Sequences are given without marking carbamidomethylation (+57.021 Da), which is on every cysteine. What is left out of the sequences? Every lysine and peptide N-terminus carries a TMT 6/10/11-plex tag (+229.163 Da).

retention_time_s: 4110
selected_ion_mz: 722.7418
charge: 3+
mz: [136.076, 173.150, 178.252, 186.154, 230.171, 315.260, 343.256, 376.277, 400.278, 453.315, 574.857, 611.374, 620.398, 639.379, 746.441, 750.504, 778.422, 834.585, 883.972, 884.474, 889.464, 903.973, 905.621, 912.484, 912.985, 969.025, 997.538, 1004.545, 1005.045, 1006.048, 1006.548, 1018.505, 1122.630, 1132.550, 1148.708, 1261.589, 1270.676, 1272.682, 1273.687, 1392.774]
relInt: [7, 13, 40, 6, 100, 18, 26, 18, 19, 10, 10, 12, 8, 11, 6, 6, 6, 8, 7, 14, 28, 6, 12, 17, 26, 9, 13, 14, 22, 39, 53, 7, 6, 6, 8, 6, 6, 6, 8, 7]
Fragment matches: y1 376.277, y3 834.585, y4 905.621, y4 2+ 453.315, y6 1148.708, y6 2+ 574.857, y7 2+ 639.379, y8 1392.774, y9 2+ 778.422, y11 2+ 883.972, y12 2+ 912.484, b1 343.256, b2 400.278, b4 611.374, b6 889.464, b7 1018.505, b8 1132.550, b9 1261.589, y12-NH3 2+ 903.973, a1 315.260, Imm-Y 136.076, tag ion 230.171, y11 2+ isotope 884.474, y12 2+ isotope 912.985
Assignment: LGPNYDENEATKK
Assignment confidence: 0.99
Modified residues: only the fixed ones | Molecular formula: C87[13C]12H159N20[15N]3O30 | Theoretical neutral mass: 2165.1937 Da | Precursor mass error: +4.6 ppm | Intensity explained: 60% | Bond coverage: 10 of 12 | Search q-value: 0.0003 | Source protein: Thioredoxin (Dhaf_0807, B8FWY4) | Protein positions: 259-271

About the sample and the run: Taxonomy: Desulfitobacterium hafniense DCB-2. Conditions of this sample: strain: DCB-2; material: cells; extract: OFF-Gel peptide fraction; fraction: 03. Cleaved with trypsin. Peptides were fragmented with HCD and the spectra were recorded on Orbitrap Fusion Lumos.